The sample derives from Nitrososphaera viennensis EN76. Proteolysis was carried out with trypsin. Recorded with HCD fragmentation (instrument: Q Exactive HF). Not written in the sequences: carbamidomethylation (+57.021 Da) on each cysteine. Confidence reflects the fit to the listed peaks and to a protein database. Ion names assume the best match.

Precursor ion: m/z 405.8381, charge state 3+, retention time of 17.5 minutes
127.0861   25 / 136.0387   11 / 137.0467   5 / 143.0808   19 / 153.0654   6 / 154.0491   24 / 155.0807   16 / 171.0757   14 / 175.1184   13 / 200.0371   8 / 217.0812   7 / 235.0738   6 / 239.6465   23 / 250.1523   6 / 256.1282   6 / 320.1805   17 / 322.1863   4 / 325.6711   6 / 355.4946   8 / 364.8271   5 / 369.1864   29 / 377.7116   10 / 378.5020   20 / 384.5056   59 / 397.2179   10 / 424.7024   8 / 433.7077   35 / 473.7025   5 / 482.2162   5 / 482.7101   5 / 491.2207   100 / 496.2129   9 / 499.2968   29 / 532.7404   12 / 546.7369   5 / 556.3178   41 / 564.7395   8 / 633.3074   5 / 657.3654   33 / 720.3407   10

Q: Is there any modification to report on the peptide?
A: Yes, modified as follows: oxidation on M2.

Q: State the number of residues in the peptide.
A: A total of 10 residues.

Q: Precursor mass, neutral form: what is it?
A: Subtract 1.00728 from the m/z and multiply the result by 3: 1214.492 Da.

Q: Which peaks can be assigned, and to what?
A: y1 = 175.1184, y2 = 322.1863, y3(2+) = 239.6465, y5(2+) = 325.6711, y6(2+) = 369.1864, y7(2+) = 433.7077, y8(2+) = 491.2207, y9(2+) = 564.7395, b2 = 235.0738, y5-NH3 = 633.3074, y6-NH3 = 720.3407, y7-H2O(2+) = 424.7024, y8-H2O(2+) = 482.2162, y8-NH3(2+) = 482.7101, y9-CH4SO(2+) = 532.7404, b2-CH4SO = 171.0757, p-CH4SO(3+) = 384.5056

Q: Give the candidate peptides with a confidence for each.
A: SM[Oxidation]DESGDRFR [confident, 99%]

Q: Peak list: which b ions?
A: b2.

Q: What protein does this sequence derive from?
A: Beta propeller domain containing protein (NVIE_002220, A0A060HML7), residues 476 to 485.

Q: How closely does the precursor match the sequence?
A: Compared with the calculated m/z (405.8401), the error amounts to -5.0 ppm.